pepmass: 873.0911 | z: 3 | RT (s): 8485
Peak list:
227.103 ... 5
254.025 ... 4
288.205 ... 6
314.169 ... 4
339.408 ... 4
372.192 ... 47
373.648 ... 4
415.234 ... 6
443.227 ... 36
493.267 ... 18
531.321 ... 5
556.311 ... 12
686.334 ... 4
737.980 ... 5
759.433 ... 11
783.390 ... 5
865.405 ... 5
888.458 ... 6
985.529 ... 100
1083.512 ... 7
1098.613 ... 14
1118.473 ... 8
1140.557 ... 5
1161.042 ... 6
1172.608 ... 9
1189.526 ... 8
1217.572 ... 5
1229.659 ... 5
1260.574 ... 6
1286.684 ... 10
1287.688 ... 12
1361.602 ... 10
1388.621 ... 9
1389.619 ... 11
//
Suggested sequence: [Gln->pyro-Glu]-QLFALSC[Carbamidomethyl]AAEEQGMLPEDLSGVIR
Conf.: good
Modifications: cyclisation to pyroglutamate on the N-terminus and carbamidomethylation on C7 | Molecular formula: C113H181N29O38S2 | Precursor mass error: -1.9 ppm | Matched intensity: 75% | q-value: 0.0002 | Observed mass: 2616.251 Da
Peak labels:
227.103,int. PE
288.205,y2
372.192,b3
415.234,a4
443.227,b4
493.267,y9^2
531.321,y5
556.311,b5
759.433,y7
985.529,y9
1098.613,y10
1229.659,y11
1286.684,y12
1287.688,y12 isotope
1388.621,b13
1389.619,b13 isotope

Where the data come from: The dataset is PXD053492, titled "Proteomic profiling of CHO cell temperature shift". The sample was sourced from Cricetulus griseus. Conditions of this sample: strain: CHO-K1 (monoclonal antibody producing); material: cells; medium: SFM-II; treatment: temperature shift to 31 °C. The protease used was trypsin. Measured on Orbitrap Eclipse (HCD).